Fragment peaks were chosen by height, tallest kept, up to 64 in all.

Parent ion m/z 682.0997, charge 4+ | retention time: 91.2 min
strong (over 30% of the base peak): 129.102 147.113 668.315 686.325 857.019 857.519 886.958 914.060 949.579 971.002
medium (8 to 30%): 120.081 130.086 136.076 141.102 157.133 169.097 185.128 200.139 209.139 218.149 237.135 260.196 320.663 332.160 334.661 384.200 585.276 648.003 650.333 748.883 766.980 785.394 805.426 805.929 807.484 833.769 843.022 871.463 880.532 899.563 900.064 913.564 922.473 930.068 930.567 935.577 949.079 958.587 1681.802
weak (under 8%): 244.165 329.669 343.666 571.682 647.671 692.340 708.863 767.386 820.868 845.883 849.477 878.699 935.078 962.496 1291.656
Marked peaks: imm. F at 120.081; y1-H2O at 129.102; y1-NH3 at 130.086; imm. Y at 136.076; int(PA-CO) at 141.102; y1 at 147.113; int(PA) at 169.097; a2 at 209.139; b2 at 237.135; y2 at 260.196; int(PAY) at 332.160; b6-H2O^2 at 334.661; b6^2 at 343.666; b3 at 384.200; b5 at 585.276; y17^3 at 647.671; y17^3 13C at 648.003; y6 at 650.333; b6-H2O at 668.315; b6 at 686.325; y12^2 at 692.340; y13^2 at 748.883; b7-H2O at 767.386; b7 at 785.394; y14^2 at 805.426; y14^2 13C at 805.929; y15^2 at 886.958; y16^2 at 922.473; y17-NH3^2 at 962.496; y17^2 at 971.002
Peptide candidates: {"HVFSNTVPAYLLIRGDYESSSELK": "very strong"}
Formula: C123H189N31O39; Theoretical neutral mass: 2724.3759 Da; Error: -2.3 ppm; Explained intensity: 57%; Cleavages seen: 13 of 23; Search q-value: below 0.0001

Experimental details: Protein cleavage by trypsin. The peptide ions were fragmented by HCD; the mass spectrometer was Orbitrap Exploris 480.